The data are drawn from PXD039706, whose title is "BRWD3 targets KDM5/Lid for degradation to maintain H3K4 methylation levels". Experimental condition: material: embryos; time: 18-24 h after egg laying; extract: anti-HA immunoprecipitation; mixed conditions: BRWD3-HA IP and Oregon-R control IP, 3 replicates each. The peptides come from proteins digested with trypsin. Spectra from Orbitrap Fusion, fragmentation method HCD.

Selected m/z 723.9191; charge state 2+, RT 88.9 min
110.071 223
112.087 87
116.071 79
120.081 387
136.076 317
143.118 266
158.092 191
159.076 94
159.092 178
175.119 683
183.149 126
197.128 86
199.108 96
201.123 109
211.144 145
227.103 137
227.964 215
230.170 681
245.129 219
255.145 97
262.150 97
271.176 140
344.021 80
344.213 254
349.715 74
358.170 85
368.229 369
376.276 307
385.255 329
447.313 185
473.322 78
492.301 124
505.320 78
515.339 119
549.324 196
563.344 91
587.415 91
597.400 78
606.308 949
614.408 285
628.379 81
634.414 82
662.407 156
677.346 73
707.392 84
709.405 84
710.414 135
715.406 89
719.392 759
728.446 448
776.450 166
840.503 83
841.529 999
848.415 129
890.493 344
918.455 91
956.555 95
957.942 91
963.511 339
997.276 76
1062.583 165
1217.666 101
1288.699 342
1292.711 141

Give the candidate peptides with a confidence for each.
(+229.16)-NFDLPFVPLR - 0.99

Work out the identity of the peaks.
mz,ion
175.119,y1
385.255,y3
728.446,y6
841.529,y7
956.555,y8
344.213,b1
606.308,b3
719.392,b4
963.511,b6
1062.583,b7
158.092,y1-NH3
271.176,y2-NH3
368.229,y3-NH3
715.406,precursor-NH3²⁺
183.149,internal LP-CO
197.128,internal VP
211.144,internal LP
245.129,internal PF
112.087,immonium R-NH3
120.081,immonium F
230.170,intact tag

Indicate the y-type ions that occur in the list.
y1, y3, y6, y7 and y8.

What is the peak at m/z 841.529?
The ion observed at m/z 841.529 is y7. It represents the last 7 residues (LPFVPLR), charge 1+.